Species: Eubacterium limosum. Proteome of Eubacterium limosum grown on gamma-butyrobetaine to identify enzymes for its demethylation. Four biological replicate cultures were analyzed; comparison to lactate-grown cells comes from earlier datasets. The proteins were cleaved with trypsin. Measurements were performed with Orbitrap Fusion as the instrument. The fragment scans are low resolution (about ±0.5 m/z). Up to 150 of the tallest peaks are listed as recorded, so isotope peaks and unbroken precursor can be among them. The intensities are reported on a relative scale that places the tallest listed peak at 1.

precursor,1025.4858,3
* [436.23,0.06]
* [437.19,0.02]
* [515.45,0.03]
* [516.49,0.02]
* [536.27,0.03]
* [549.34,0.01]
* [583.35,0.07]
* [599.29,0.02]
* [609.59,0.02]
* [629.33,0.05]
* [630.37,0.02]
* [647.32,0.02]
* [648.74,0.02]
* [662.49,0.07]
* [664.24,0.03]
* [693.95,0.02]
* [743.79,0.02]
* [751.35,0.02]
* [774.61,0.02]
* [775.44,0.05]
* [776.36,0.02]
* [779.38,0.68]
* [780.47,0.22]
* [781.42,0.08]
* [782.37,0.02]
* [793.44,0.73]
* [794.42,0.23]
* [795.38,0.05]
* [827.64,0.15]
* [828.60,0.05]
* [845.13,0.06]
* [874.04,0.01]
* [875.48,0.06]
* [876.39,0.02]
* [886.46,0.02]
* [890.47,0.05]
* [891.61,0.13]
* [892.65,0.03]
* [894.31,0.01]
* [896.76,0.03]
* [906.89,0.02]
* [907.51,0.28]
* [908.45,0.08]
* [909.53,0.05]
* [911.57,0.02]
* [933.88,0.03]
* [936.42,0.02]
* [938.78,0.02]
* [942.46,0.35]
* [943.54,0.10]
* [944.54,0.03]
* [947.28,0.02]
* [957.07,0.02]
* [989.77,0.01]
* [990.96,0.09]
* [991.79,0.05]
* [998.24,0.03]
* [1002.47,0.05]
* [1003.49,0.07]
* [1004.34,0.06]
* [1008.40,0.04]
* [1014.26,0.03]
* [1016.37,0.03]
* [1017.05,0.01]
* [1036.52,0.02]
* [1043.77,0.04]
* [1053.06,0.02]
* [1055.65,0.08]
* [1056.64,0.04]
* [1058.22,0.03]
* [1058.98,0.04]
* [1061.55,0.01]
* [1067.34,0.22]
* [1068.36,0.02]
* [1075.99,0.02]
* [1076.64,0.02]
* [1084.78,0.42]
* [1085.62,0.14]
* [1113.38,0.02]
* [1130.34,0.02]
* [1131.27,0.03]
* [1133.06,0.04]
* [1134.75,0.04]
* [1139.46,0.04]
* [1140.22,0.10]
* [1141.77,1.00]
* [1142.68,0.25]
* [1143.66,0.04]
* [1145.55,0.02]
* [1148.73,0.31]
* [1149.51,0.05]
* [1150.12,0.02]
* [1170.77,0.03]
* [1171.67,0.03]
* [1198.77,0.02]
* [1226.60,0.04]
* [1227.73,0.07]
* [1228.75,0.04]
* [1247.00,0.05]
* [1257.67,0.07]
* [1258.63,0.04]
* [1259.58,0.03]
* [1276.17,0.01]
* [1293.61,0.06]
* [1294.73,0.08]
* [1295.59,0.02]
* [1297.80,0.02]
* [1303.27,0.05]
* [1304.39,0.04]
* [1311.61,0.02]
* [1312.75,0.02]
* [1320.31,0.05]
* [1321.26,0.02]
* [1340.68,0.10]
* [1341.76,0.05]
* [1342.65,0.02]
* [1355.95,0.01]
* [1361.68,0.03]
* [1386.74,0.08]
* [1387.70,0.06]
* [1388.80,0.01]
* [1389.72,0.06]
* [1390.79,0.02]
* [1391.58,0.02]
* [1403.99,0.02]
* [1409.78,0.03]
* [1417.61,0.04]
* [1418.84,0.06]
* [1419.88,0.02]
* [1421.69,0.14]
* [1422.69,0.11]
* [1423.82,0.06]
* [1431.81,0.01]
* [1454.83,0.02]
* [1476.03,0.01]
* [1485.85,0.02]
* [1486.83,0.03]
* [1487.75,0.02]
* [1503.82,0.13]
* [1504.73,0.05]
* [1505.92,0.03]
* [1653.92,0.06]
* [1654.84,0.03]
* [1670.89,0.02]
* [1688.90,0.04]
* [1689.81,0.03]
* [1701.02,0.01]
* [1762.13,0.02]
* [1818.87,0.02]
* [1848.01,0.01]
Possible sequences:
#1 EQPDPLINPGTMQPAVESDLYPVFC(+57.02)EK | firm, 99%
Modifications: carbamidomethylation on C25
Chemical formula: C136H208N32O45S2
Calculated mass: 3073.4413 Da
Precursor error: -1.9 ppm
Matched intensity: 60%
Bond coverage: 13 of 26
Neutral mass: 3073.436 Da
Order not shown by the fragments: E1-D4, P5-I7, P9-T11, P14-V16, S18-D19, P22-V23, C25-K27
Peaks accounted for:
436.23: y3
583.35: y4
779.38: y6
942.46: y7
1055.65: y8
1257.67: y10
1386.74: y11
1653.92: y14
827.64: y14^2
891.61: y15^2
957.07: y16^2
1084.78: y19^2
1141.77: y20^2
1303.27: y23^2
793.44: b7
907.51: b8
1293.61: b12
1421.69: b13
1688.90: b16
1067.34: b20^2
1148.73: b21^2
775.44: b7-H2O
890.47: b8-NH3
437.19: y3 M+1
776.36: b7-H2O M+1
780.47: y6 M+1
794.42: b7 M+1
908.45: b8 M+1
943.54: y7 M+1
1056.64: y8 M+1
1258.63: y10 M+1
1387.70: y11 M+1
1422.69: b13 M+1
1654.84: y14 M+1
1689.81: b16 M+1